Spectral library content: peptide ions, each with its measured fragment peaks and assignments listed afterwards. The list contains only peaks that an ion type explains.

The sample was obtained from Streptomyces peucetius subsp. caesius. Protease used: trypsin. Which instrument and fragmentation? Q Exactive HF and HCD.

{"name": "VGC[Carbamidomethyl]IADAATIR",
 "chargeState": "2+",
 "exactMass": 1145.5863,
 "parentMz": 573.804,
 "moz": [1047.522,830.473,717.389,646.353,531.326,317.128,289.133,271.177,175.119,158.092,157.097,133.043,129.102,86.097],
 "i": [122,353,999,388,461,424,100,98,543,69,77,540,392,762],
 "ion": ["y10+","y8+","y7+","y6+","y5+","b3+","a3+","y2-NH3+","y1+","y1-NH3+","b2+","imm C(cam)","a2+","imm L/I"]}
How sure: high, 99%